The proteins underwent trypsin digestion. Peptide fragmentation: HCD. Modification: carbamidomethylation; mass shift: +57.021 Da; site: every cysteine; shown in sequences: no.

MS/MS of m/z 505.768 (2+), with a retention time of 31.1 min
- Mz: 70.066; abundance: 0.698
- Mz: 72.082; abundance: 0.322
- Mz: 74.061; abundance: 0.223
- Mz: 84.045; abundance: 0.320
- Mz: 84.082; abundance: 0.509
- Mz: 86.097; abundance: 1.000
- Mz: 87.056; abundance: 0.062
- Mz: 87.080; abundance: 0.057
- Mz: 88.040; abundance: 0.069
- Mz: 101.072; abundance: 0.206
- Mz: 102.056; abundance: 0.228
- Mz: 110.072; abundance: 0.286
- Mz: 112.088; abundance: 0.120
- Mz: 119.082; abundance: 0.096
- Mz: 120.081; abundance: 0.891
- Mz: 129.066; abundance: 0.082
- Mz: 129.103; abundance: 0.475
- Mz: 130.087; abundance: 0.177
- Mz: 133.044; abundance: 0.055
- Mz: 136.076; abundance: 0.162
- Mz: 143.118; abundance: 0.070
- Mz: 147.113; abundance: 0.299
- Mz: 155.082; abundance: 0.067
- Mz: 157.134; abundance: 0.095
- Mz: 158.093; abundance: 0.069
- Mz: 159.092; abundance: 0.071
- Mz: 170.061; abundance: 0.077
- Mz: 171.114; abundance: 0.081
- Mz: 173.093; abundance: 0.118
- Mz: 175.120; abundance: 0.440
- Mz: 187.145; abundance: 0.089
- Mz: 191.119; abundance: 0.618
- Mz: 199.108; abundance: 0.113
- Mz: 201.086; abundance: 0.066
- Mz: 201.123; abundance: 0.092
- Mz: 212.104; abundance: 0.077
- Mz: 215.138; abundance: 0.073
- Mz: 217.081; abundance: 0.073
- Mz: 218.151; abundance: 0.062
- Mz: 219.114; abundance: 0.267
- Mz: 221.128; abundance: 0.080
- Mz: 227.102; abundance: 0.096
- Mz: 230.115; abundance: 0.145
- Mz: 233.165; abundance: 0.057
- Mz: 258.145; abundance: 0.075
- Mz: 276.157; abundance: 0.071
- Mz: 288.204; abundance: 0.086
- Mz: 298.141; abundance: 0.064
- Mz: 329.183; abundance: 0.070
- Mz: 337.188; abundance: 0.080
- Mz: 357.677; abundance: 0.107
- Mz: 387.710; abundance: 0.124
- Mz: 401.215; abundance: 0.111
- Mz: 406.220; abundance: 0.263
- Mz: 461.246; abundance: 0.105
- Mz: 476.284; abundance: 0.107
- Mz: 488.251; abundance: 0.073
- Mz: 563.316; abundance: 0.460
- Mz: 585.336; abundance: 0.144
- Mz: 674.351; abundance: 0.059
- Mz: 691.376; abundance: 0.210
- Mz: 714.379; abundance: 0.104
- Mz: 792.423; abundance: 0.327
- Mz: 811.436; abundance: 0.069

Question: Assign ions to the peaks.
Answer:
175.120 y_1 +R
288.204 y_2 +L
476.284 y_4 +ST
563.316 y_5 +S
691.376 y_6 +Q
792.423 y_7 +T
219.114 b_2 +AF
158.093 y_1-NH3
674.351 y_6-NH3
337.188 y_6-H2O++
387.710 y_7-H2O++
461.246 y_8-H2O++
191.119 a_2
187.145 int. TL-CO
212.104 int. TQ-H2O
215.138 int. TL
230.115 int. TQ
74.061 imm T
84.045 imm Q-NH3
86.097 imm L/I
101.072 imm Q
112.088 imm R-NH3
120.081 imm F

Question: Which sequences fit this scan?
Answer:
1) AFTQSSTLR - 99%

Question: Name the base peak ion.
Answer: m/z 86.097 = imm L/I; the immonium ion of leucine or isoleucine.

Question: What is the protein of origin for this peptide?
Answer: Zinc finger protein 574 (ZNF574, Q6ZN55), residues 559 to 567.

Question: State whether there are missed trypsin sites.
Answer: No site was missed.

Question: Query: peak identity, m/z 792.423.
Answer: m/z: 792.423 | Ion: y_7 | Description: the last 7 residues (TQSSTLR), charge 1+